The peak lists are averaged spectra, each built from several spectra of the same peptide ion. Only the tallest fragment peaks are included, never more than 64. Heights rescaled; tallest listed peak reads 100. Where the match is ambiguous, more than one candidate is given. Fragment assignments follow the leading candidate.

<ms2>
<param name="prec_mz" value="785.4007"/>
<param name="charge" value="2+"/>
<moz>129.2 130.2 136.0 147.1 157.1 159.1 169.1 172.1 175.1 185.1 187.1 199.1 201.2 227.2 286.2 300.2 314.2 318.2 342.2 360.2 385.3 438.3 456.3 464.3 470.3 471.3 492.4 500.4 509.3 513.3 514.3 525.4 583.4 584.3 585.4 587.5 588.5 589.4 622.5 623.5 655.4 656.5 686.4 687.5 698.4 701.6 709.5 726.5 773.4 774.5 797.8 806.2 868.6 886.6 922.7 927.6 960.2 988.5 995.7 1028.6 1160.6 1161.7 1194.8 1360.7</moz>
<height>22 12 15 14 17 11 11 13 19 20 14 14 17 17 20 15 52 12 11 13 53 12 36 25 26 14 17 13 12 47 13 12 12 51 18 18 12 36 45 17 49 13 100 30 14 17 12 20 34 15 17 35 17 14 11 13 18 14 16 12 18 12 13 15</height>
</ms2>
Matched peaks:
mz,ion
147.1,y1
492.4,y4
589.4,y5
686.4,y6
773.4,y7
886.6,y8
1028.6,y10
129.2,y1-H2O
868.6,y8-H2O
687.5,y6 isotope
774.5,y7 isotope
Peptide call: GDVAAGAAALSPPPM[Oxidation]TK (prob. 0.99)
Matched intensity: 23% | Bond coverage: 7 of 16

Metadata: This sample is of Zea mays origin. The technique used to fragment the peptides was HCD. The fragment scans are low resolution (about ±0.5 m/z).